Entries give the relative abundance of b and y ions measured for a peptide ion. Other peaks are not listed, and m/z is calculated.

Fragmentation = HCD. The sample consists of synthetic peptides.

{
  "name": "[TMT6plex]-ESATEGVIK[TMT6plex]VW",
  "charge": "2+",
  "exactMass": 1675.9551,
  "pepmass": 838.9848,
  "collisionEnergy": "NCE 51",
  "mz": [359.213,446.245,517.282,618.330,661.423,747.372,804.394,903.462,1016.546],
  "intensity": [840,730,560,410,40,620,1000,190,40],
  "ion": ["b1","b2","b3","b4","y3","b5","b6","b7","b8"]
}

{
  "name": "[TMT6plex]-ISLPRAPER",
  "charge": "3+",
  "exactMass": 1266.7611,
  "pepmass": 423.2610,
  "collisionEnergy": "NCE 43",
  "mz": [175.119,201.111,304.162,343.254,363.206,398.766,401.214,419.748,430.286,434.284,463.264,472.251,482.811,543.370,547.332,725.405,925.521],
  "intensity": [810,30,50,470,80,260,290,30,1000,50,90,320,10,300,40,20,20],
  "ion": ["y1","y3++","y2","b1","y6++","b5++","y3","y7++","b2","b6++","y8++","y4","b7++","b3","b8++","y6","y8"]
}

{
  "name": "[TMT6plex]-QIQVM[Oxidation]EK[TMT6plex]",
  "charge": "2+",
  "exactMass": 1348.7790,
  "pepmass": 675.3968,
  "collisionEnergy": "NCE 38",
  "mz": [358.229,376.276,471.313,505.318,599.371,652.354,698.440,992.565],
  "intensity": [1000,417,500,167,583,83,333,83],
  "ion": ["b1","y1","b2","y2","b3","y3","b4","y6"]
}

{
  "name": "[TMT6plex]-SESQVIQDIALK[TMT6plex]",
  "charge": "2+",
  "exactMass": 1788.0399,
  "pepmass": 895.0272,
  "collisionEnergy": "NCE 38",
  "mz": [317.202,376.276,446.245,489.360,533.277,560.397,661.335,673.481,760.404,788.508,873.488,916.567,1001.547,1029.651,1116.573,1128.719,1229.657,1256.778,1300.695,1343.810,1413.779,1472.852],
  "intensity": [260,1000,440,500,270,540,870,560,780,210,420,240,130,230,470,80,130,20,120,50,50,10],
  "ion": ["b1","y1","b2","y2","b3","y3","b4","y4","b5","y5","b6","y6","b7","y7","b8","y8","b9","y9","b10","y10","b11","y11"]
}

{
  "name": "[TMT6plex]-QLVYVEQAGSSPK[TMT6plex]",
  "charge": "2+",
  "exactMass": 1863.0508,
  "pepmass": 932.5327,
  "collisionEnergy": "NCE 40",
  "mz": [358.229,376.276,471.313,473.328,560.361,570.381,647.393,704.414,733.445,775.451,832.513,903.510,961.556,1032.552,1089.614,1131.621,1294.684],
  "intensity": [1000,170,760,610,100,580,50,110,310,80,100,30,70,30,20,10,10],
  "ion": ["b1","y1","b2","y2","y3","b3","y4","y5","b4","y6","b5","y7","b6","y8","b7","y9","y10"]
}

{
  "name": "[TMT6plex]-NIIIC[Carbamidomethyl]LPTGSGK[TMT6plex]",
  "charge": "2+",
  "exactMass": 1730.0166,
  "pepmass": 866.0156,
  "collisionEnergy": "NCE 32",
  "mz": [344.213,376.276,388.229,433.297,457.297,520.329,570.381,577.351,678.398,683.465,775.451,843.496,888.535,956.580,1048.566,1154.681,1161.650,1211.702,1274.734,1298.734,1355.755,1387.818],
  "intensity": [270,110,10,90,470,60,580,110,50,370,1000,400,200,340,410,30,330,10,210,20,20,70],
  "ion": ["b1","y1","y6++","y2","b2","y3","b3","y4","y5","b4","y6","b5","y7","b6","y8","b8","y9","b9","y10","b10","b11","y11"]
}

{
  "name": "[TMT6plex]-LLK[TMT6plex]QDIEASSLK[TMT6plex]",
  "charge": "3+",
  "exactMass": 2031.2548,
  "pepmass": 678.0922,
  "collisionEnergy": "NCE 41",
  "mz": [343.254,376.276,407.302,456.338,471.331,489.360,528.845,576.392,585.387,649.908,663.424,685.426,728.942,734.461,772.458,788.969,813.596,845.511,863.504,941.655,976.588,1056.682,1091.615,1169.766,1219.673,1298.808,1369.846],
  "intensity": [250,290,80,130,70,110,1000,120,90,220,170,90,60,180,30,30,20,70,120,10,120,70,40,10,30,30,10],
  "ion": ["b1","y1","b3++","b2","b4++","y2","b5++","y3","b6++","b7++","y4","b8++","b9++","y5","b10++","y10++","b3","y11++","y6","b4","y7","b5","y8","b6","y9","b7","b8"]
}

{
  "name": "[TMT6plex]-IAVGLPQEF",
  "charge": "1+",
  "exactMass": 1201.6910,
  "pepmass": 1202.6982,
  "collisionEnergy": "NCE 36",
  "mz": [166.086,343.254,414.291,513.360,520.240,570.381,683.465,908.577],
  "intensity": [20,320,560,340,70,1000,190,10],
  "ion": ["y1","b1","b2","b3","y4","b4","b5","b7"]
}

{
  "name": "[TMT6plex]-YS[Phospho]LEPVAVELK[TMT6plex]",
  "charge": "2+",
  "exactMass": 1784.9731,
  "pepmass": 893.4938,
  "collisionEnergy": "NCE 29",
  "mz": [376.276,393.234,489.360,492.818,560.232,618.402,673.316,717.471,788.508,802.359,984.629,998.480,1069.517,1113.672,1168.585,1226.756,1297.628,1410.712],
  "intensity": [330,260,280,40,140,200,70,120,230,690,1000,90,50,220,60,260,70,40],
  "ion": ["y1","b1","y2","y7++","b2","y3","b3","y4","y5","b4","y7","b6","b7","y8","b8","y9","b9","b10"]
}

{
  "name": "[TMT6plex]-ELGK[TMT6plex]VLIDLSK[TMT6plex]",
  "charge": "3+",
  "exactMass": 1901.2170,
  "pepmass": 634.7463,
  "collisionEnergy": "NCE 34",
  "mz": [359.213,376.276,443.792,463.308,472.297,493.326,549.868,576.392,606.410,663.924,687.460,691.419,715.971,720.466,763.982,772.513,804.503,917.587,1016.655],
  "intensity": [120,110,110,150,110,260,510,460,390,1000,20,240,130,140,50,170,170,100,20],
  "ion": ["b1","y1","b4++","y2","b2","b5++","b6++","y3","b7++","b8++","y8++","y4","y9++","b9++","b10++","y10++","y5","y6","y7"]
}

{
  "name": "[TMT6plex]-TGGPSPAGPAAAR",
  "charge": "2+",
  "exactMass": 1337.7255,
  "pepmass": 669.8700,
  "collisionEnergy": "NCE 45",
  "mz": [175.119,246.156,317.193,331.218,355.701,388.239,399.217,445.261,485.283,542.314,613.342,629.346,710.394,726.398,797.435,854.457,894.479,951.510,1008.522,1022.547,1093.584],
  "intensity": [1000,140,90,360,20,390,80,590,190,320,100,880,450,40,400,750,230,160,310,70,40],
  "ion": ["y1","y2","y3","b1","y8++","b2","y9++","b3","y5","b4","y7","b5","y8","b6","b7","b8","y10","b9","y12","b10","b11"]
}